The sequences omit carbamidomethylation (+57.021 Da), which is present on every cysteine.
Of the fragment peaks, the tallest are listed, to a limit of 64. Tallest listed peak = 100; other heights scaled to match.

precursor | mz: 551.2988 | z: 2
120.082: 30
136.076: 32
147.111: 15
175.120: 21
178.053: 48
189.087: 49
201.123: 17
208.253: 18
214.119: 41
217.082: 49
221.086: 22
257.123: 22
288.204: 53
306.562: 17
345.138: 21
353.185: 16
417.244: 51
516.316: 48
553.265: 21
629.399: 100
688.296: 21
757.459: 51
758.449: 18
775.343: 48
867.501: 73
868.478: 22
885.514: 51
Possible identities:
1) SEQQLVELR - firm, 99%
Formula: C46H80N14O17
Precursor mass error: +0.4 ppm
Explained intensity: 60%
Bonds covered: 7 of 8
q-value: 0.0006
Protein: Spermatogenesis-associated serine-rich protein 2 (SPATS2, Q86XZ4)
Taxon: Homo sapiens
Measured neutral mass: 1100.583 Da
Peptide ends: one end was not made by the enzyme
Order taken from the database: S1-E2
Fragment matches: 175.120 [y1], 189.087 [a2], 217.082 [b2], 257.123 [int(QQ)], 288.204 [y2], 345.138 [b3], 417.244 [y3], 516.316 [y4], 629.399 [y5], 757.459 [y6], 867.501 [y7-18], 885.514 [y7]

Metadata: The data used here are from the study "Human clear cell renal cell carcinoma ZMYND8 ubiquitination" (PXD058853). The specimen is from Homo sapiens. The sample: strain: HEK293T; material: cell lysate immunoprecipitate; genotype: overexpression of tagged ZMYND8, ubiquitin and SPOP. The proteins were cleaved with trypsin. Spectra from LTQ Orbitrap Elite. Fragment m/z values are singly charged equivalents where a charge could be assigned, and as recorded otherwise.